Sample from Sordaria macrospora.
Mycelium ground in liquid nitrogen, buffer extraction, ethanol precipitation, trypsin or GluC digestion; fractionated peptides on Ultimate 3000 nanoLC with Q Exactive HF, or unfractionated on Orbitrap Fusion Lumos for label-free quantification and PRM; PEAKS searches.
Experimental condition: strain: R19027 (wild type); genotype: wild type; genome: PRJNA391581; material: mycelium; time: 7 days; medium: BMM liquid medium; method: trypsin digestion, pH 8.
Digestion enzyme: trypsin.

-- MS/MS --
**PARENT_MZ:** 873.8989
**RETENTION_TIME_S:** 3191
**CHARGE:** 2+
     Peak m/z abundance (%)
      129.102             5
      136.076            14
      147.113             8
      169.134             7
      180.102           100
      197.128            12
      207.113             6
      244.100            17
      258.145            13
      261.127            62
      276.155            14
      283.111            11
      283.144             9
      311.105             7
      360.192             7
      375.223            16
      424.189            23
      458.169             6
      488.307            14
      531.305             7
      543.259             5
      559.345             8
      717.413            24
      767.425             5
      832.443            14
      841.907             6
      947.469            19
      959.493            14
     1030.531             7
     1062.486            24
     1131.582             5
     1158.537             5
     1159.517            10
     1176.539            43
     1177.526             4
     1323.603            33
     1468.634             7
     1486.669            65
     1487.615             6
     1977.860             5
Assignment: IM[Oxidation]YFNDDDGTALVEK [almost certain]
Mods: oxidation on M2; Chemical formula: C76H115N17O28S; Precursor mass error: +0.8 ppm; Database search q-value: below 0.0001; Source protein: 6-phosphogluconate dehydrogenase, decarboxylating (SMACR_02832, A0A8S9A005); Organism: Sordaria macrospora; Neutral mass: 1745.783 Da; Termini: one end was not made by the enzyme
Fragment matches: [(147.113, "y1"), (276.155, "y2"), (375.223, "y3"), (488.307, "y4"), (559.345, "y5"), (717.413, "y7"), (832.443, "y8"), (947.469, "y9"), (1062.486, "y10"), (1176.539, "y11"), (1323.603, "y12"), (1486.669, "y13"), (261.127, "b2"), (424.189, "b3"), (129.102, "y1-H2O"), (258.145, "y2-H2O"), (1158.537, "y11-H2O"), (1159.517, "y11-NH3"), (197.128, "b2-CH4SO"), (360.192, "b3-CH4SO"), (283.111, "int(M[Oxidation]Y-CO)"), (311.105, "int(M[Oxidation]Y)"), (136.076, "Imm-Y")]